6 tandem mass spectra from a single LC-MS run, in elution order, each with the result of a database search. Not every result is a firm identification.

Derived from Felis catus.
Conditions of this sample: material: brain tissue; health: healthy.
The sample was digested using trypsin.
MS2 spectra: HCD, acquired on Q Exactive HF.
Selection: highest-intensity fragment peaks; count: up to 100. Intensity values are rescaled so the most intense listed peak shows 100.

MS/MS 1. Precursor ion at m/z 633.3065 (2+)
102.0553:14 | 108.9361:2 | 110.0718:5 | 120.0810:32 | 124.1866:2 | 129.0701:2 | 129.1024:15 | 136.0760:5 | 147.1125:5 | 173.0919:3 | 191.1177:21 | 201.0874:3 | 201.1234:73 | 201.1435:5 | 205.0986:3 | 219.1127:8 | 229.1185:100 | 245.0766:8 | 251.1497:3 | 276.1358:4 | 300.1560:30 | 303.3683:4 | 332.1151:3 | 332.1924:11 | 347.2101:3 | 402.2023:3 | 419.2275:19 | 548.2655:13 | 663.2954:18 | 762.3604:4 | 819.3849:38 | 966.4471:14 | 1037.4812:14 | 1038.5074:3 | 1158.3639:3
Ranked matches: {"DIATMQ[+0.9840]LC[+57.0215]ANK": 0.20, "RLDFADESANK": 0.10}
Peaks accounted for (first sequence):
mz,ion
129.1024,y1-H2O
147.1125,y1
173.0919,int. AT
201.1234,a2
229.1185,b2
300.1560,b3
332.1924,y3
966.4471,y8
1037.4812,y9

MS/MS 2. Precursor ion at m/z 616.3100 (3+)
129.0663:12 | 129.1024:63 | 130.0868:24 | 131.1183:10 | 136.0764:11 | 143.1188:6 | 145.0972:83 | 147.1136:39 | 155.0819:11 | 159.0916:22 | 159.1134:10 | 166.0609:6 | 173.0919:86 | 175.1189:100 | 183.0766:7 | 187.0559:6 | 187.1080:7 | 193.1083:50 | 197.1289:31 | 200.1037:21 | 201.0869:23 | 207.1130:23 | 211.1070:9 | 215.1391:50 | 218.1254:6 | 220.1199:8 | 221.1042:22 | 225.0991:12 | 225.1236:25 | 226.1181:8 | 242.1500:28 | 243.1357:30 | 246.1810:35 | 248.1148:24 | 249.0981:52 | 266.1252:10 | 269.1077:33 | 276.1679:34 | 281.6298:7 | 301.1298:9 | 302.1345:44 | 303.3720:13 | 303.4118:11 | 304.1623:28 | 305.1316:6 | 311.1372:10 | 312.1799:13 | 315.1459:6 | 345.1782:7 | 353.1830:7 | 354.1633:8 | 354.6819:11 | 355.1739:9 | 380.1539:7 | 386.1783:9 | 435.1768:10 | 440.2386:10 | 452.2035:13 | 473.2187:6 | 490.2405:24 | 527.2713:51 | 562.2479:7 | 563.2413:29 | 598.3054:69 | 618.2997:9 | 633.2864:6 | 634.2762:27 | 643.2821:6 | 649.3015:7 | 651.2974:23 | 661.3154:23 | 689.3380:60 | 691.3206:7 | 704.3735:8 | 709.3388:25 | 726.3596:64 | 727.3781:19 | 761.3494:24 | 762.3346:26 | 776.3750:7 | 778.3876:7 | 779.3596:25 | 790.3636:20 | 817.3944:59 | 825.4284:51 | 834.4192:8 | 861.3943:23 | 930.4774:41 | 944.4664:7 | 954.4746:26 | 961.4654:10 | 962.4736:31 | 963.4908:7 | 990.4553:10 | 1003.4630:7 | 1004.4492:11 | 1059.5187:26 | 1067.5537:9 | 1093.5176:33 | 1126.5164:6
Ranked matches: {"QHWQAQLEVQASQHR with an M+1 precursor": 0.99}
Chemical formula: C79H120N28O24 | Bond coverage: 12 of 14 | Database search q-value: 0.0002 | Protein: CAP-Gly domain containing linker protein 2 (CLIP2, A0ABI8A3S8) | Protein positions: 985-999
Peaks accounted for:
mz,ion
159.0916,immonium W
175.1189,y1
248.1148,b2-H2O
249.0981,b2-NH3
266.1252,b2
281.6298,b4-H2O 2+
312.1799,y2
354.6819,y6-H2O 2+
355.1739,y6-NH3 2+
435.1768,b3-NH3
440.2386,y3
452.2035,b3
527.2713,y4
562.2479,b4-H2O
563.2413,b4-NH3
598.3054,y5
633.2864,b5-H2O
634.2762,b5-NH3
651.2974,b5
689.3380,y12-NH3 2+
709.3388,y6-NH3
726.3596,y6
761.3494,b6-H2O
762.3346,b6-NH3
779.3596,b6
825.4284,y7
954.4746,y8
1003.4630,b8-H2O
1004.4492,b8-NH3
1067.5537,y9

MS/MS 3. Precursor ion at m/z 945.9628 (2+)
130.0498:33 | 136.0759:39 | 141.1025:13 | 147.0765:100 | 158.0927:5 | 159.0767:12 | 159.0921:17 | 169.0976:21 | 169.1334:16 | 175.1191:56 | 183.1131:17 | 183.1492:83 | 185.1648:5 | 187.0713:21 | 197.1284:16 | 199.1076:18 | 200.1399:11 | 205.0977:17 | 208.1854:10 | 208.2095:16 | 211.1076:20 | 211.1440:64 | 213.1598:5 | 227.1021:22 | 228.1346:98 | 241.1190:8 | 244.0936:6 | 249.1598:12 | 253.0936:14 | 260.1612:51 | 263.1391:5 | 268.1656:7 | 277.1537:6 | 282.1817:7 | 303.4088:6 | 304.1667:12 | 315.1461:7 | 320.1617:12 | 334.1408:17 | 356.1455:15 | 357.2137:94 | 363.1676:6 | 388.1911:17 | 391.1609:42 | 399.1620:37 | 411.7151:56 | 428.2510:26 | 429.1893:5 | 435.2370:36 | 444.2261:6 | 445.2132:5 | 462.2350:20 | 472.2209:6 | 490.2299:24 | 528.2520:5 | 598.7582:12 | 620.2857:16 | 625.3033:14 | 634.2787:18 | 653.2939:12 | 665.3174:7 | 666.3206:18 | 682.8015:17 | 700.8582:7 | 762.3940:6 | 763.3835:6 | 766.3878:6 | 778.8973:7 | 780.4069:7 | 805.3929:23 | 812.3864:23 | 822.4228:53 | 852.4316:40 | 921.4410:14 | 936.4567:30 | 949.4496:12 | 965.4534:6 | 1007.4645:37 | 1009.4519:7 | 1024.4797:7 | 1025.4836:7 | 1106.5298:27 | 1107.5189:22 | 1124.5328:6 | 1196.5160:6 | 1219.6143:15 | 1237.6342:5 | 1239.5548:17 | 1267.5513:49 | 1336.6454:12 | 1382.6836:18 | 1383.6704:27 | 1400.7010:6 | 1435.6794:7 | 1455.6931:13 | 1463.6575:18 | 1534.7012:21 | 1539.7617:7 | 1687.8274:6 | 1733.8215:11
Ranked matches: {"WQNVHFHCSGAPVAPLQ": 0.99}
Chemical formula: C86H123N25O22S | Bond coverage: 13 of 16 | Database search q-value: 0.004 | Protein: calcium/calmodulin-dependent protein kinase (CAMK2B, A0ABI7XGT9) | Protein positions: 665-681
Peaks accounted for:
mz,ion
130.0498,y1-NH3
147.0765,y1
159.0921,immonium W
260.1612,y2
268.1656,int. APV
282.1817,int. APL
315.1461,b2
357.2137,y3
428.2510,y4
429.1893,b3
528.2520,b4
598.7582,b10 2+
634.2787,b11 2+
665.3174,b5
682.8015,b12 2+
812.3864,b6
949.4496,b7
1196.5160,b10
1239.5548,a11
1267.5513,b11
1435.6794,a13
1463.6575,b13
1534.7012,b14
1687.8274,y16-NH3

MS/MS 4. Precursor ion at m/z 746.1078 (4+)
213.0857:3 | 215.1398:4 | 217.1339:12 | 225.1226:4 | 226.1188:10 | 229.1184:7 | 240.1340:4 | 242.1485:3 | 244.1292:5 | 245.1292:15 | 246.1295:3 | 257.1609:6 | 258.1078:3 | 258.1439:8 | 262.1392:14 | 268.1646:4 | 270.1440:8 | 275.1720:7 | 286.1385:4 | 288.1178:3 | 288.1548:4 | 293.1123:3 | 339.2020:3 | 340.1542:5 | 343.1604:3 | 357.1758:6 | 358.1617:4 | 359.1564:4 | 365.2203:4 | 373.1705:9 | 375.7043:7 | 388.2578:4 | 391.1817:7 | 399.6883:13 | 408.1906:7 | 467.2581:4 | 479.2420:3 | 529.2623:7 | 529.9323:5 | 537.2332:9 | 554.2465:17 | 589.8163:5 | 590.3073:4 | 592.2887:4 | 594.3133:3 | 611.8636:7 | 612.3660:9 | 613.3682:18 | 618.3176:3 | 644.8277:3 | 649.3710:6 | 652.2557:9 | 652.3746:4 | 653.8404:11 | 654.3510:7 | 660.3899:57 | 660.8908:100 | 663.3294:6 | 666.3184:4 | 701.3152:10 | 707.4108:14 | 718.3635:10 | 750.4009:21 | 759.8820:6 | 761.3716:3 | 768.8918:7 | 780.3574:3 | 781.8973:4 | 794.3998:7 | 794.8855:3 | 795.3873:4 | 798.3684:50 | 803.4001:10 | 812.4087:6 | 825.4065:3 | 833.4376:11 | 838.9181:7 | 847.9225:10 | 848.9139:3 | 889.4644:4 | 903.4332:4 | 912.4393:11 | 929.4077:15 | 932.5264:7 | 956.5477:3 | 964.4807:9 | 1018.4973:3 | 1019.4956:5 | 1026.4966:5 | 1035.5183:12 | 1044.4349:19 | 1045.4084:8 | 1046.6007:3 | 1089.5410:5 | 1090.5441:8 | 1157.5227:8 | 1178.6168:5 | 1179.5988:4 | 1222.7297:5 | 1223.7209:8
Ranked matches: {"VADKDHKVEGVGAETSAELDMPFYEDK with an M+1 precursor": 0.99}
Chemical formula: C129H198N32O47S | Bond coverage: 18 of 26 | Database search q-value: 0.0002 | Protein: Microtubule-associated protein (MAP2, A0ABI7YUH5) | Protein positions: 706-732
Peaks accounted for:
mz,ion
244.1292,y2-H2O
258.1078,int. GAE
258.1439,a3
262.1392,y2
286.1385,b3
288.1178,int. SAE
343.1604,int. EGVG
357.1758,int. VGAE
358.1617,int. ELD
359.1564,int. DKD
373.1705,y3-H2O
391.1817,y3
399.6883,y6 2+
408.1906,int. PFY
479.2420,b14 3+
529.2623,b5
537.2332,int. PFYE
554.2465,y4
589.8163,b11 2+
618.3176,b12 2+
644.8277,b13-H2O 2+
653.8404,b13 2+
666.3184,b6
701.3152,y5
718.3635,b14 2+
759.8820,b15-H2O 2+
768.8918,b15 2+
780.3574,y6-H2O
798.3684,y6
803.4001,b16-H2O 2+
812.4087,b16 2+
838.9181,b17-H2O 2+
847.9225,b17 2+
903.4332,b18-H2O 2+
912.4393,b18 2+
929.4077,y7
1026.4966,b20 2+
1044.4349,y8
1157.5227,y9
1178.6168,b11

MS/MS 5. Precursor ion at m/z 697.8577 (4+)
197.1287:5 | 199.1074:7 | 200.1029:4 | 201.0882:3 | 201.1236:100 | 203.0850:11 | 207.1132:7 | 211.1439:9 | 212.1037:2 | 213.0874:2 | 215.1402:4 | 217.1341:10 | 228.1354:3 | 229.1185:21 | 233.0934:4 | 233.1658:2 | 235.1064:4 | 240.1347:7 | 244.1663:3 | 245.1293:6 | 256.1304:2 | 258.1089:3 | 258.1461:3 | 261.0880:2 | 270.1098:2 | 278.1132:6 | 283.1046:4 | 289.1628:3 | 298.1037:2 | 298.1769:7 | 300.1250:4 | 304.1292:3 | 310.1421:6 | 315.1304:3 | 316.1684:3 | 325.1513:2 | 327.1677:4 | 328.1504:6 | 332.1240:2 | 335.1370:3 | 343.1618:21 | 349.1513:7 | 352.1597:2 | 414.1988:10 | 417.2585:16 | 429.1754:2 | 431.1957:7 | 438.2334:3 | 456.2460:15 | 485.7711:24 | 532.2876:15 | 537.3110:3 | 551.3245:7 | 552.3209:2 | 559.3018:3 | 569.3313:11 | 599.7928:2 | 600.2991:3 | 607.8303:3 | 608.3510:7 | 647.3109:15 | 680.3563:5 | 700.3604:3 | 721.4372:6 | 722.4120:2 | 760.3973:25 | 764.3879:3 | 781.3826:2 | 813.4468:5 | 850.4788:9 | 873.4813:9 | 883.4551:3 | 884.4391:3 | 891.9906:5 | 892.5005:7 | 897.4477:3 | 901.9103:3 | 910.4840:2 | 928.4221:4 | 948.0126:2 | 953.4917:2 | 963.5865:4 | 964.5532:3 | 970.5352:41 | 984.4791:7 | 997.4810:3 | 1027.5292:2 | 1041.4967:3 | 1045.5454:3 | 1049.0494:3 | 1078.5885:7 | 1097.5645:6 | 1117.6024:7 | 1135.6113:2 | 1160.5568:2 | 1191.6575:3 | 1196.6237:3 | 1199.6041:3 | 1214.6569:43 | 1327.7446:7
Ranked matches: {"DINAYNGQEPTEKLPFPIIDDKNR with an M+1 precursor": 0.60, "DINAYN[+0.9840]GQEPTEKLPFPIIDDKNR": 0.35}
The extra dalton could be deamidation or an isotope peak.
Protein: Peroxiredoxin-6 (PRDX6, A0ABI7WE97) | Protein positions: 107-130
Peaks accounted for (first sequence):
mz,ion
199.1074,int. PT
201.1236,a2
207.1132,int. AY-CO
211.1439,int. LP
217.1341,int. PF-CO
228.1354,int. IN
229.1185,b2
235.1064,int. AY
240.1347,int. EK-H2O
245.1293,int. PF
258.1089,int. QE
258.1461,int. EK
278.1132,int. YN
289.1628,y2
310.1421,int. EPT-H2O
315.1304,int. GQE
325.1513,b3-H2O
328.1504,int. EPT
335.1370,int. YNG
343.1618,b3
349.1513,int. NAY
414.1988,b4
417.2585,y3
429.1754,int. NGQE
456.2460,int. PTEK
485.7711,y8 2+
532.2876,y4
559.3018,y9 2+
569.3313,int. PTEKL
607.8303,y10 2+
647.3109,y5
760.3973,y6
873.4813,y7
891.9906,y15 2+
970.5352,y8
1049.0494,y18 2+
1097.5645,y19-NH3 2+
1117.6024,y9
1214.6569,y10
1327.7446,y11

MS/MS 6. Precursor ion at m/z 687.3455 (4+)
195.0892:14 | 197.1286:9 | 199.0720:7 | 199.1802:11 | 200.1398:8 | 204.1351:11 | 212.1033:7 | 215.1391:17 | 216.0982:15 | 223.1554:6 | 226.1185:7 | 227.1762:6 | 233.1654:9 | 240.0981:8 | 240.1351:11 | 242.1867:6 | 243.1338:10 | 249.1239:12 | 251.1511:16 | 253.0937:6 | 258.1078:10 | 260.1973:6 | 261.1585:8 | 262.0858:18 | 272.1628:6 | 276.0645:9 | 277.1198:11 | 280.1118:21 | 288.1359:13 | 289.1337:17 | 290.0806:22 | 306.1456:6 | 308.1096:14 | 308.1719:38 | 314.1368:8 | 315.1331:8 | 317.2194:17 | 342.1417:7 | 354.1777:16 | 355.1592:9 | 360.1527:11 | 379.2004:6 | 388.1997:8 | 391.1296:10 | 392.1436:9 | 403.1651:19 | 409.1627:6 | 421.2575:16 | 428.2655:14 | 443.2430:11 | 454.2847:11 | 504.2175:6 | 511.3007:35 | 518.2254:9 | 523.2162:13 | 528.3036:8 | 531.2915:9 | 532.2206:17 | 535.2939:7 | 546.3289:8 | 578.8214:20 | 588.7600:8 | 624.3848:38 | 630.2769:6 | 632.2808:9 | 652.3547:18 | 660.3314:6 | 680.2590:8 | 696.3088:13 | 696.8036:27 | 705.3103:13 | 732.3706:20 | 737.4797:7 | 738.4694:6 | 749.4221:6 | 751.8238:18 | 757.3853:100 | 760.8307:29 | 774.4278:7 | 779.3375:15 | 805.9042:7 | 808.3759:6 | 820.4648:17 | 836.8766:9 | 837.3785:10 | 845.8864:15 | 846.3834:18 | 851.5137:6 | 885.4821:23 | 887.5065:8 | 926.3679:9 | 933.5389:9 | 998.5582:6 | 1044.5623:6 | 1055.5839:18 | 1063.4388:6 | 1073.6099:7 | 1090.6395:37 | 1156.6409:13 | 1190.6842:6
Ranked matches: {"GSNTC[+57.0215]ELIFEDC[+57.0215]KVPAANILGHLGK with an M+3 precursor": 0.90}
Chemical formula: C118H191N33O38S2 | Bond coverage: 7 of 24 | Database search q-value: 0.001 | Protein: Isovaleryl-CoA dehydrogenase, mitochondrial (IVD, A0ABI7Y7Z3) | Protein positions: 253-277
Peaks accounted for:
mz,ion
204.1351,y2
317.2194,y3
342.1417,b4-H2O
360.1527,b4
511.3007,y5
624.3848,y6
851.5137,y8
1073.6099,y11-NH3
1090.6395,y11